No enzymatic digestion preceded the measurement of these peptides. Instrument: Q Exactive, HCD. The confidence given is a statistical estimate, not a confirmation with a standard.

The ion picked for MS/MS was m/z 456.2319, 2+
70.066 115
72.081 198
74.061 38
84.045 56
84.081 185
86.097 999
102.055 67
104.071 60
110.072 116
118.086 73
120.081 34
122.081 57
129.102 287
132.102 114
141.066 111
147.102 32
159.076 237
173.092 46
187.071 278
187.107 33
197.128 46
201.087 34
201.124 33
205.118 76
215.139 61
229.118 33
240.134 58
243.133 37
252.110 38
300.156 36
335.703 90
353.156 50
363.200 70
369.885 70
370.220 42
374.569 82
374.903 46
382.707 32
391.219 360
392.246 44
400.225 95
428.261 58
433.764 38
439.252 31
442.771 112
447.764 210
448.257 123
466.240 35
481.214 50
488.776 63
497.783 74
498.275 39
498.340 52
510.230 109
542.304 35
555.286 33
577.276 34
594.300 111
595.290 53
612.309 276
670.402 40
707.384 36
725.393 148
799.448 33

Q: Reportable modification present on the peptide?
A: No, none to report.

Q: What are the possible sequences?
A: GEIGGHTQI
Estimated probability: 0.99

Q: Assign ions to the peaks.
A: L/I immonium = 86.097, b2 = 187.071, y6 = 612.309, a2 = 159.076, y7 = 725.393, H immonium = 110.072, y1 = 132.102, y6-H2O = 594.300, y7 2+ = 363.200, E immonium = 102.055, E-H2O immonium = 84.045, y6-NH3 = 595.290, int. GGHT = 353.156, int. GGH = 252.110, T immonium = 74.061, y2-NH3 = 243.133, y7-H2O = 707.384, b3 = 300.156, y5 = 555.286

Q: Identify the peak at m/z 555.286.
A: m/z 555.286 is y5: the last 5 residues (GHTQI), charge 1+.

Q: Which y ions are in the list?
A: y1, y5, y6 and y7.